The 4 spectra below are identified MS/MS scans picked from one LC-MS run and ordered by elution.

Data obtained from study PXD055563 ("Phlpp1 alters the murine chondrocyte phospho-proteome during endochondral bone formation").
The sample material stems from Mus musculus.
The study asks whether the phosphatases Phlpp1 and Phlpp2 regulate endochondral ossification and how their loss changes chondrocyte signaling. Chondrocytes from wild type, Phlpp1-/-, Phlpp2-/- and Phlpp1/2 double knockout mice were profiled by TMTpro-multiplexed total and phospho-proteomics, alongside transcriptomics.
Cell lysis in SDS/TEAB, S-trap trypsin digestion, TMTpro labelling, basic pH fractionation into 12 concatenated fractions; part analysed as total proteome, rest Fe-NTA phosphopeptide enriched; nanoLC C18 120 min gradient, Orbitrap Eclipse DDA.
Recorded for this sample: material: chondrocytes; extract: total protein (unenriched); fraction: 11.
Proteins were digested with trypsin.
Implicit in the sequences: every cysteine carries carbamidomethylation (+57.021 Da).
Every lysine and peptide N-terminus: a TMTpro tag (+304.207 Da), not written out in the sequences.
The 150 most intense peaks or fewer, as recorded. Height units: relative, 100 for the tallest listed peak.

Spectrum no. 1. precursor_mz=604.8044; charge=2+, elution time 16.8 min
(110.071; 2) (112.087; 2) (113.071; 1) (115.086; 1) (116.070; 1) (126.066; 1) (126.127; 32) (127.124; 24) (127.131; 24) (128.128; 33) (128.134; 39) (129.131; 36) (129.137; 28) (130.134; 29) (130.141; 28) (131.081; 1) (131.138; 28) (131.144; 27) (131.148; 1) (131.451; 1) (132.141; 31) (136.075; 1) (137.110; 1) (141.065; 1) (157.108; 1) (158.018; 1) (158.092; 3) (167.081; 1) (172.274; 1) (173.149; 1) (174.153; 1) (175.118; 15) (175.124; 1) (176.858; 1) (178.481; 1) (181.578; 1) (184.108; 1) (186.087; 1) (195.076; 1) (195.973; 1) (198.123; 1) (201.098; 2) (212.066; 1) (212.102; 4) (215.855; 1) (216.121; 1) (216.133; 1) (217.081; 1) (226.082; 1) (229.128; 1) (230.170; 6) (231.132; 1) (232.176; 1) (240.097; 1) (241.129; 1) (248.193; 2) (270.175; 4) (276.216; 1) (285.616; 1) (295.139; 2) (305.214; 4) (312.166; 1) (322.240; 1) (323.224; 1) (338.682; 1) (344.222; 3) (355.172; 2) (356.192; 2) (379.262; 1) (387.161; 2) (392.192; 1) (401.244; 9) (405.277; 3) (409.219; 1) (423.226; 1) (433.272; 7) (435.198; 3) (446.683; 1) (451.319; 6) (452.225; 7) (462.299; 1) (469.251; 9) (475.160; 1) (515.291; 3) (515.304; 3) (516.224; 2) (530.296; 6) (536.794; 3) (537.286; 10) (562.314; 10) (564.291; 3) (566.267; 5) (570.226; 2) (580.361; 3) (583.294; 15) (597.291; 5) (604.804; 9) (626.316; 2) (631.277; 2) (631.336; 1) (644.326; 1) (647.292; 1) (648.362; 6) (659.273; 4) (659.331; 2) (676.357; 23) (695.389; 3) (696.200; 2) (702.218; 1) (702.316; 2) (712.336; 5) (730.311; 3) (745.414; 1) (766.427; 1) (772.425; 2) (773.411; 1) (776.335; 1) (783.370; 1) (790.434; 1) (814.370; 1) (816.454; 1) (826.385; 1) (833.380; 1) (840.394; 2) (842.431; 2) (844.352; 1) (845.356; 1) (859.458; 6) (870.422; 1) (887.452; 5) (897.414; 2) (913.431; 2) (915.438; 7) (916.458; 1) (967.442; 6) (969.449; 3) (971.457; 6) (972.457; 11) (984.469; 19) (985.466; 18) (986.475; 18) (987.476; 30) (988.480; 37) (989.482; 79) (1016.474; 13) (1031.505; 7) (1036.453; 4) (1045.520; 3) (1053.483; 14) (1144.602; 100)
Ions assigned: 175.118 [y1] | 647.292 [y5] | 776.335 [y6] | 433.272 [b1] | 562.314 [b2] | 676.357 [b3] | 773.411 [b4] | 887.452 [b5] | 157.108 [y1-18] | 158.092 [y1-17] | 469.251 [y4-64] | 516.224 [y4-17] | 583.294 [y5-64] | 712.336 [y6-64] | 659.331 [b3-17] | 870.422 [b5-17] | 1016.474 [b6-18] | 405.277 [a1] | 648.362 [a3] | 745.414 [a4] | 859.458 [a5] | 604.804 [precursor^2] | 112.087 [immonium R-17] | 305.214 [tag ion] | 126.127 [tag reporter] | 127.124 [tag reporter] | 127.131 [tag reporter] | 128.128 [tag reporter] | 128.134 [tag reporter] | 129.131 [tag reporter] | 129.137 [tag reporter] | 130.134 [tag reporter] | 130.141 [tag reporter] | 131.138 [tag reporter] | 131.144 [tag reporter] | 131.148 [tag reporter] | 132.141 [tag reporter]
Possible peptides: {"QENPNM(+15.99)R": "90%"}
Mods: oxidation on M6; Chemical formula: C42[13C]7H82N14[15N]2O17S; Calculated monoisotopic mass: 1207.5940 Da; Explained intensity: 48%; Bonds covered: 6 of 6

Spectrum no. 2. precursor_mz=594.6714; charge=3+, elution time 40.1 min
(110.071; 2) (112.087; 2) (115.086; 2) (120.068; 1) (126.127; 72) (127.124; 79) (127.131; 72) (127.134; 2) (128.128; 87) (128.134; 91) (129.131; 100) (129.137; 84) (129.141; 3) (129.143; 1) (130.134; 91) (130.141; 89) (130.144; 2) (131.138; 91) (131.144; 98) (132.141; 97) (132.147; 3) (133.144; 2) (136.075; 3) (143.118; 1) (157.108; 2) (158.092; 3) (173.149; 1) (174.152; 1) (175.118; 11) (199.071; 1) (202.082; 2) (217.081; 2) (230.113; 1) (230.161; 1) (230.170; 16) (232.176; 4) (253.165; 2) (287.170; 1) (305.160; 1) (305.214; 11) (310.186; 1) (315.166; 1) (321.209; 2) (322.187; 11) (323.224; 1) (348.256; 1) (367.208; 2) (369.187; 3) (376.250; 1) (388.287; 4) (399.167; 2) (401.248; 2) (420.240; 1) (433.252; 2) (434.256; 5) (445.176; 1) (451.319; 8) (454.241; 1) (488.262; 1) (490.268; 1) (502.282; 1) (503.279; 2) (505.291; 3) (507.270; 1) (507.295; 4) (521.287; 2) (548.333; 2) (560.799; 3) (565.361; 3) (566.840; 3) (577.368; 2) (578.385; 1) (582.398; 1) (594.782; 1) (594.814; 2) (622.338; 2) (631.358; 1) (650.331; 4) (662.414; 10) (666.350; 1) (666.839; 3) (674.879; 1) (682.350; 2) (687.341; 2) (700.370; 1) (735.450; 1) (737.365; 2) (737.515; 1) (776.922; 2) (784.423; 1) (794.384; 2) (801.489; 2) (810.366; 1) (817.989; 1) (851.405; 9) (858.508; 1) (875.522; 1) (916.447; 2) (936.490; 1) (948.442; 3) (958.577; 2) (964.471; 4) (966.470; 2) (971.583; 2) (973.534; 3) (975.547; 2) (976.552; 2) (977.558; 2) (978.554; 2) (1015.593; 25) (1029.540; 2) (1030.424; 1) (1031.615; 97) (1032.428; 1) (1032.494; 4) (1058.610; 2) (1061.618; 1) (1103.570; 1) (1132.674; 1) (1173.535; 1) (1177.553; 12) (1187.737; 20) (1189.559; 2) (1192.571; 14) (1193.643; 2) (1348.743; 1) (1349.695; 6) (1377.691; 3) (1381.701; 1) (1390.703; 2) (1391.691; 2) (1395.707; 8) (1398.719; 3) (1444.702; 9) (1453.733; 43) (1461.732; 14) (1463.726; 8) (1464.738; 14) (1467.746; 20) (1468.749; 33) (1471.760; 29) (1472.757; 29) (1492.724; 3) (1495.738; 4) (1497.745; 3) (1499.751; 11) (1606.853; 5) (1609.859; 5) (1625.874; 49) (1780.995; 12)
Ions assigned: 451.319 [y1] | 565.361 [y2] | 662.414 [y3] | 1132.674 [y8] | 566.840 [y8^2] | 631.358 [y9^2] | 1348.743 [y10] | 674.879 [y10^2] | 434.256 [b1] | 521.287 [b2] | 650.331 [b3] | 737.365 [b4] | 794.384 [b5] | 851.405 [b6] | 560.799 [b8^2] | 666.350 [b10^2] | 548.333 [y2-17] | 801.489 [y4-17] | 401.248 [y4-17^2] | 503.279 [b2-18] | 1103.570 [b8-17] | 622.338 [a3] | 112.087 [immonium R-17] | 305.214 [tag ion] | 126.127 [tag reporter] | 127.124 [tag reporter] | 127.131 [tag reporter] | 127.134 [tag reporter] | 128.128 [tag reporter] | 128.134 [tag reporter] | 129.131 [tag reporter] | 129.137 [tag reporter] | 129.141 [tag reporter] | 129.143 [tag reporter] | 130.134 [tag reporter] | 130.141 [tag reporter] | 130.144 [tag reporter] | 131.138 [tag reporter] | 131.144 [tag reporter] | 132.141 [tag reporter] | 132.147 [tag reporter] | 133.144 [tag reporter]
Possible peptides: {"ESESGGLRPNK": "90%"}
Mods: only the fixed ones; Chemical formula: C63[13C]14H130N18[15N]4O25; Calculated monoisotopic mass: 1780.9929 Da; Explained intensity: 64%; Bonds covered: 9 of 10

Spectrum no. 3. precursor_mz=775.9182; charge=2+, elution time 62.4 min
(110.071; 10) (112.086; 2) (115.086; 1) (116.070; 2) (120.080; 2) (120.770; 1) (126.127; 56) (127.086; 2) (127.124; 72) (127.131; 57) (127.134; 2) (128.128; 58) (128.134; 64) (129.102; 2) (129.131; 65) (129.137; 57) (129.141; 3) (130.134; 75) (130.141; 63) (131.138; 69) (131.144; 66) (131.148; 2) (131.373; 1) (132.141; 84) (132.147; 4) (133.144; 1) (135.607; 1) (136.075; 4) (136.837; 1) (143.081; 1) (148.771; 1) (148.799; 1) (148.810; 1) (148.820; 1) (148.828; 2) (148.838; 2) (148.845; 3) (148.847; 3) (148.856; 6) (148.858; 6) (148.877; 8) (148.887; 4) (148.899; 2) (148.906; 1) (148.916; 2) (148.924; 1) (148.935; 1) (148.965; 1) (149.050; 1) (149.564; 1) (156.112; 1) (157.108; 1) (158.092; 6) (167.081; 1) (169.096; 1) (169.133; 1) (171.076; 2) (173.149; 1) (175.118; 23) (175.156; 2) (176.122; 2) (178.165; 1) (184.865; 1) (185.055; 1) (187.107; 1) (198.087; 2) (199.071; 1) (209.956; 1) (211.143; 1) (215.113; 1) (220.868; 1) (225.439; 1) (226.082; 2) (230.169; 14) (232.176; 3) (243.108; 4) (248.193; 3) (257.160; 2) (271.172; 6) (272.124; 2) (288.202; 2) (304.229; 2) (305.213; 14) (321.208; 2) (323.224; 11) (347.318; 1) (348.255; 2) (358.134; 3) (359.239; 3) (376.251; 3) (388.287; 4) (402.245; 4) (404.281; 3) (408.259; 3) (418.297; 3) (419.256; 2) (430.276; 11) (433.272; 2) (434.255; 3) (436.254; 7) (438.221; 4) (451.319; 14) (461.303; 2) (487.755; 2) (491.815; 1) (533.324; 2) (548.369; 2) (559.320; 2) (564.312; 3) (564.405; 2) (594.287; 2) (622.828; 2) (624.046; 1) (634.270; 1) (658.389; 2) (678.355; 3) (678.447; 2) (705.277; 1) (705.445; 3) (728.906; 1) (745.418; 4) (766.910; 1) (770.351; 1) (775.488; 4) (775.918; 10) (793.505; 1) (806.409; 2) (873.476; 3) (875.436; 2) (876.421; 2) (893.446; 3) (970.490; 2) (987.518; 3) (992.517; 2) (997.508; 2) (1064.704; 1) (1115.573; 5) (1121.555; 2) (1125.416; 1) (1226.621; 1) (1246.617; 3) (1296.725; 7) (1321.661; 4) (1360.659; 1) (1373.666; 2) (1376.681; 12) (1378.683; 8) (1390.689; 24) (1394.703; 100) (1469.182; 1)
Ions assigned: 175.118 [y1] | 288.202 [y2] | 359.239 [y3] | 430.276 [y4] | 559.320 [y5] | 658.389 [y6] | 745.418 [y7] | 873.476 [y8] | 987.518 [y9] | 1115.573 [y10] | 436.254 [b1] | 564.312 [b2] | 678.355 [b3] | 806.409 [b4] | 893.446 [b5] | 992.517 [b6] | 1121.555 [b7] | 157.108 [y1-18] | 158.092 [y1-17] | 271.172 [y2-17] | 970.490 [y9-17] | 875.436 [b5-18] | 876.421 [b5-17] | 408.259 [a1] | 766.910 [precursor-18^2] | 775.918 [precursor^2] | 272.124 [int EAA] | 112.086 [immonium R-17] | 305.213 [tag ion] | 126.127 [tag reporter] | 127.124 [tag reporter] | 127.131 [tag reporter] | 127.134 [tag reporter] | 128.128 [tag reporter] | 128.134 [tag reporter] | 129.131 [tag reporter] | 129.137 [tag reporter] | 129.141 [tag reporter] | 130.134 [tag reporter] | 130.141 [tag reporter] | 131.138 [tag reporter] | 131.144 [tag reporter] | 131.148 [tag reporter] | 132.141 [tag reporter] | 132.147 [tag reporter] | 133.144 [tag reporter] | 176.122 [y1 iso1]
Possible peptides: {"MQNQSVEAALR": "99%"}
Mods: only the fixed ones; Chemical formula: C58[13C]7H112N18[15N]2O21S; Calculated monoisotopic mass: 1549.8207 Da; Explained intensity: 71%; Bonds covered: 10 of 10

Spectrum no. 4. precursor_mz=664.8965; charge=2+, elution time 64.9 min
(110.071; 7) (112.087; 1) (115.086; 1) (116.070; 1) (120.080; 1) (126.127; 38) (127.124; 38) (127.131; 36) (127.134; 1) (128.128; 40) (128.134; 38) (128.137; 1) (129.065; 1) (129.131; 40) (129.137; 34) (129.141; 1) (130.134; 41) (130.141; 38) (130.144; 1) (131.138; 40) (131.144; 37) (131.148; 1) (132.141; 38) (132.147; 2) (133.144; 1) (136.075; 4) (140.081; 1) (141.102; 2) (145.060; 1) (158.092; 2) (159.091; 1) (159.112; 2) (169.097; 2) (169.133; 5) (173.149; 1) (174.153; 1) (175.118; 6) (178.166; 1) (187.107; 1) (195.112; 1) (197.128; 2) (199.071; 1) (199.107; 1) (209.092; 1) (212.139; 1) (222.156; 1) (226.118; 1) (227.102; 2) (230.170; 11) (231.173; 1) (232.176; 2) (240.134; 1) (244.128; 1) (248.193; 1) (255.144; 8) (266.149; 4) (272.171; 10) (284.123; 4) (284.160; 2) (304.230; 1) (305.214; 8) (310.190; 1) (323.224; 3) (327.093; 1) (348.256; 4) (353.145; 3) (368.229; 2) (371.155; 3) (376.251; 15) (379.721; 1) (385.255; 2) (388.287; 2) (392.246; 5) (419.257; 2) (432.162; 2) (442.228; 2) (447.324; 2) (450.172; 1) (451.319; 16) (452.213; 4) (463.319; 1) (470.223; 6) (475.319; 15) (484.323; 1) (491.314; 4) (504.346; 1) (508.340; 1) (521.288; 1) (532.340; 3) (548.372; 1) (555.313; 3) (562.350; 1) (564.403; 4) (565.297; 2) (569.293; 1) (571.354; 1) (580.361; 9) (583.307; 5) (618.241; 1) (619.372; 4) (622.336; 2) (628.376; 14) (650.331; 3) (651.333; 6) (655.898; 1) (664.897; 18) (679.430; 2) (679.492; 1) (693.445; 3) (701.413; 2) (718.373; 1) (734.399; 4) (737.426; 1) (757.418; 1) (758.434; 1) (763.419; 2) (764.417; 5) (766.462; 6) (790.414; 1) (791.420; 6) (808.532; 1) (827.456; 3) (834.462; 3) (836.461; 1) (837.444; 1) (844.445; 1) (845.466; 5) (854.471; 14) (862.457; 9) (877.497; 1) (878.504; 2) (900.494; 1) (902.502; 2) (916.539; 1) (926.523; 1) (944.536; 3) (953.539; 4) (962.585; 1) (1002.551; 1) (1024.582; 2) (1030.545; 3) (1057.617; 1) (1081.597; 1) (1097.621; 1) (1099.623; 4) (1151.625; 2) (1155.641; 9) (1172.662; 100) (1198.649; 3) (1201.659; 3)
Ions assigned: 175.118 [y1] | 272.171 [y2] | 385.255 [y3] | 484.323 [y4] | 571.354 [y5] | 628.376 [y6] | 757.418 [y7] | 854.471 [y8] | 953.539 [y9] | 376.251 [b1] | 475.319 [b2] | 701.413 [b4] | 758.434 [b5] | 845.466 [b6] | 944.536 [b7] | 1057.617 [b8] | 158.092 [y1-17] | 255.144 [y2-17] | 368.229 [y3-17] | 836.461 [y8-18] | 837.444 [y8-17] | 827.456 [b6-18] | 926.523 [b7-18] | 348.256 [a1] | 447.324 [a2] | 916.539 [a7] | 664.897 [precursor^2] | 226.118 [int GSV-18] | 244.128 [int GSV] | 284.123 [int PEG] | 371.155 [int PEGS] | 470.223 [int PEGSV] | 583.307 [int PEGSVI] | 112.087 [immonium R-17] | 305.214 [tag ion] | 126.127 [tag reporter] | 127.124 [tag reporter] | 127.131 [tag reporter] | 127.134 [tag reporter] | 128.128 [tag reporter] | 128.134 [tag reporter] | 128.137 [tag reporter] | 129.131 [tag reporter] | 129.137 [tag reporter] | 129.141 [tag reporter] | 130.134 [tag reporter] | 130.141 [tag reporter] | 130.144 [tag reporter] | 131.138 [tag reporter] | 131.144 [tag reporter] | 131.148 [tag reporter] | 132.141 [tag reporter] | 132.147 [tag reporter] | 133.144 [tag reporter]
Possible peptides: {"AVPEGSVIPR": "99%"}
Mods: only the fixed ones; Chemical formula: C53[13C]7H102N14[15N]2O17; Calculated monoisotopic mass: 1327.7784 Da; Explained intensity: 65%; Bonds covered: 9 of 9